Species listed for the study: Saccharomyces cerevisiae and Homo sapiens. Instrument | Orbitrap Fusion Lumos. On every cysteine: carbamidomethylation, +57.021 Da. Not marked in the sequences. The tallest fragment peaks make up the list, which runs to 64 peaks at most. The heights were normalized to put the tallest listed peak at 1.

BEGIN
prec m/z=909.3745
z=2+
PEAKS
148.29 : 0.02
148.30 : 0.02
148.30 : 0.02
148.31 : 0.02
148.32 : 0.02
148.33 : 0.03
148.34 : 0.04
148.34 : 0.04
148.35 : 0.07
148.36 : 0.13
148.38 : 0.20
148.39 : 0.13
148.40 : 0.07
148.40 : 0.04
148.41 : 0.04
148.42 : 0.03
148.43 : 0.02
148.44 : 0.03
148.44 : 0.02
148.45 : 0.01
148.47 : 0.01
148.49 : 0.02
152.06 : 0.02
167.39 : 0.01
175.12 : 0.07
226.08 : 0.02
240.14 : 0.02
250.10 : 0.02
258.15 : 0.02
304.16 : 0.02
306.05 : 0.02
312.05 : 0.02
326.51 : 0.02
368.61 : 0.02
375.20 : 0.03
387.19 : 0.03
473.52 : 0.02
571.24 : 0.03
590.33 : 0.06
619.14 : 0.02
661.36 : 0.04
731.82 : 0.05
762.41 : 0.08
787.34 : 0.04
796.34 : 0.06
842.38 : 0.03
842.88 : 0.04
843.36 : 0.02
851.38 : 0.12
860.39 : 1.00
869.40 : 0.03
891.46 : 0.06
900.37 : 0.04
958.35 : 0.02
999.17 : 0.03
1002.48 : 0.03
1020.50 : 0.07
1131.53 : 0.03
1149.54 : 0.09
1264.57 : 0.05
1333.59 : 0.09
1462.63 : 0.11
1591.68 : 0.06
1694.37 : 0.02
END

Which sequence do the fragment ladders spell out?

Precursor neutral mass is 1816.734 Da (m/z 909.3745, charge state 2+).

y fragments, read from the C-terminus, starting with one water and one proton (19.018):
y1 175.12: +156.10 = R
y2 304.16: +129.04 = E
y3 375.20: +71.04 = A
y5 590.33: +215.13 = a gap (could be K + S, in either order)
y6 661.36: +71.03 = A
y7 762.41: +101.05 = T
y8 891.46: +129.05 = E
y9 1020.50: +129.04 = E
y10 1149.54: +129.04 = E
y11 1264.57: +115.03 = D
From the last y ion to the intact peptide (MH+): 553.17 = an unresolved gap

b ladder as read from the N-terminus, with a proton (1.007) as the base:
b2 258.15: +257.14 = a gap (could be E + K, or R + T, in either order)
b3 387.19: +129.04 = E

From b 387.19, y 1264.57 and the neutral mass: 166.99 = S(+79.97)

Putting the steps together: {257.14}ES(ph)DEEETA{215.13}AER. This is not a full sequence.

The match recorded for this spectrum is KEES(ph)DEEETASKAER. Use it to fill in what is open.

The gap of 257.14 is KE, calculated 257.138.
The gap of 215.13 is SK, calculated 215.127.
Calculated mass 1816.736 Da; observed 1816.734 Da.

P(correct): 99%
Assigned peaks:
860.39  precursor-98(2+)
1462.63  y13-98
1333.59  y12-98
1149.54  y10
762.41  y7
175.12  y1
1020.50  y9
891.46  y8
1591.68  y14-98
796.34  y14-98(2+)
590.33  y5
731.82  y13-98(2+)
1264.57  y11
661.36  y6
900.37  precursor-18(2+)
375.20  y3
571.24  b5-98
1131.53  y10-18
1002.48  y9-18
387.19  b3
240.14  b2-18
304.16  y2
258.15  b2